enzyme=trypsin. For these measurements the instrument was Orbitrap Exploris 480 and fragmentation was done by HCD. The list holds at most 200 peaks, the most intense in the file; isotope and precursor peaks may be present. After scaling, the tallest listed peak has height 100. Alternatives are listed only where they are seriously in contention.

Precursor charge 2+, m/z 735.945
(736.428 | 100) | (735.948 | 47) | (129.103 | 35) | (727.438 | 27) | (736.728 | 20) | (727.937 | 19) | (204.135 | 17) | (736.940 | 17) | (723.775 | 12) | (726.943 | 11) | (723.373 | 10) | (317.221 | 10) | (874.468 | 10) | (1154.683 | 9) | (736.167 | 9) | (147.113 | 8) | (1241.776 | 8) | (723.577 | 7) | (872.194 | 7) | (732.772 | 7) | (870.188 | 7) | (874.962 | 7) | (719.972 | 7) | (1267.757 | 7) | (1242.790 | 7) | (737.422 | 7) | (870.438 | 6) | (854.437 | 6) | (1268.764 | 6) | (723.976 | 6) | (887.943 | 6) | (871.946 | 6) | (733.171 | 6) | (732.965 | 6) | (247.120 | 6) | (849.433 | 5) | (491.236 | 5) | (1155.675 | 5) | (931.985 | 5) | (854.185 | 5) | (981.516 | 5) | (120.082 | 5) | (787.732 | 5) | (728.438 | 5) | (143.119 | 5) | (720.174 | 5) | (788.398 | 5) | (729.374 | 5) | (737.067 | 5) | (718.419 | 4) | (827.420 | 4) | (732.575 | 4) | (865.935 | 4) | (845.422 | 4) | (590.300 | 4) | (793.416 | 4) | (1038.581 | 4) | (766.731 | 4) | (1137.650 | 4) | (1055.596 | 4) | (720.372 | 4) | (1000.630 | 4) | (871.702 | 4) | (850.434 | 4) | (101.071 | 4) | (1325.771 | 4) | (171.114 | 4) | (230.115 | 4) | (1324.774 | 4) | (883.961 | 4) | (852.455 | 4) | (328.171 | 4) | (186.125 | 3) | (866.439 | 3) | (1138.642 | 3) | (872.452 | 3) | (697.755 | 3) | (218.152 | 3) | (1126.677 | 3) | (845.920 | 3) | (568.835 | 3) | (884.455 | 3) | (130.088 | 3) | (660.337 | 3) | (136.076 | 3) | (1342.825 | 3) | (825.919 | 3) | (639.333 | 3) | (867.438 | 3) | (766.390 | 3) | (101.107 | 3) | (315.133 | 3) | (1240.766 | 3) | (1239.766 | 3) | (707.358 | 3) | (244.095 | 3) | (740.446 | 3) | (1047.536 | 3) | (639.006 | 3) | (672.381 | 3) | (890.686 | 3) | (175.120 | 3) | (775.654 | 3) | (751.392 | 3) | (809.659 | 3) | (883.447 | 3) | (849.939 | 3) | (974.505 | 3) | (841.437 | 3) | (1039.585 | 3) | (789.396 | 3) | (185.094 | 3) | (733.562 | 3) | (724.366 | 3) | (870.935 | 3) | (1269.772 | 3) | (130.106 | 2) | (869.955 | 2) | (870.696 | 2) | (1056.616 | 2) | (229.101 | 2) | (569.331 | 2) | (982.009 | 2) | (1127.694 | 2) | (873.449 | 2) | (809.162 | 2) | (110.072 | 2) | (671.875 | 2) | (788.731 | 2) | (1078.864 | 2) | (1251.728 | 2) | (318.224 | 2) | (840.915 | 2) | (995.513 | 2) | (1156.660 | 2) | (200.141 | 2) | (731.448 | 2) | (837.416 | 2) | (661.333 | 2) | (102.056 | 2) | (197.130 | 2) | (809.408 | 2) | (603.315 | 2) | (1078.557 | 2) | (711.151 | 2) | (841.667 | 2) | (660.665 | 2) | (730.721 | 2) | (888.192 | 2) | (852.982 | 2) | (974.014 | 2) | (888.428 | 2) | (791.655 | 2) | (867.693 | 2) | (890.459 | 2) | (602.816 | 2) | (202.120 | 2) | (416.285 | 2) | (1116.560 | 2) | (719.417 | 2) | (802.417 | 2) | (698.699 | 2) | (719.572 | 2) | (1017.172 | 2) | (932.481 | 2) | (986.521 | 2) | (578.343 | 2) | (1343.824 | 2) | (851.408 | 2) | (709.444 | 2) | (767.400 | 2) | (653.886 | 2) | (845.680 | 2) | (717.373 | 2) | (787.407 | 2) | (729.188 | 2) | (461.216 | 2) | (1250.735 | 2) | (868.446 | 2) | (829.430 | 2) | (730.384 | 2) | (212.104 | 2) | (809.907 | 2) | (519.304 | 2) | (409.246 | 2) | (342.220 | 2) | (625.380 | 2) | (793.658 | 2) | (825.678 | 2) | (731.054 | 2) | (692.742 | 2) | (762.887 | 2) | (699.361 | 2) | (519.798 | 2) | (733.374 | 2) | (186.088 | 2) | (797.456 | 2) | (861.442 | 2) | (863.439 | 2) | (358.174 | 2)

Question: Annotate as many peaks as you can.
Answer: 147.113 y1 +K | 204.135 y2 +G | 317.221 y3 +L | 416.285 y4 +V | 731.448 y7 +PAF | 1000.630 y9 +IR | 1241.776 y12 +GAL | 1342.825 y13 +T | 230.115 b2 +QT | 358.174 b4 +GA | 740.446 b7 +LIR | 1055.596 b10 +PAF | 1154.683 b11 +V | 1267.757 b12 +L | 1324.774 b13 +G | 129.103 y1-18 | 130.088 y1-17 | 186.125 y2-18 | 212.104 b2-18 | 1038.581 b10-17 | 519.304 b10-18^2 | 519.798 b10-17^2 | 1137.650 b11-17 | 568.835 b11-18^2 | 1250.735 b12-17 | 625.380 b12-18^2 | 653.886 b13-18^2 | 101.071 a1 | 202.120 a2 | 1126.677 a11 | 1239.766 a12 | 726.943 precursor-18^2 | 727.438 precursor-17^2 | 735.948 precursor^2 | 101.107 imm. K | 120.082 imm. F | 130.106 y1-18 13C | 318.224 y3 13C | 727.937 precursor-17^2 13C | 728.438 precursor-17^2 13C2 | 1039.585 b10-17 13C | 1240.766 a12 13C | 1242.790 y12 13C | 1251.728 b12-17 13C | 1268.764 b12 13C | 1269.772 b12 13C2 | 1325.771 b13 13C | 1343.824 y13 13C

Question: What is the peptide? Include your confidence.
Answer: QTGALIRPAFVLGK
Estimated confidence: near certain, 98%

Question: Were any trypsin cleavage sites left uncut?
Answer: No, none.

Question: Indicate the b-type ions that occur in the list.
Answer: b2, b4, b7, b10, b11, b12 and b13.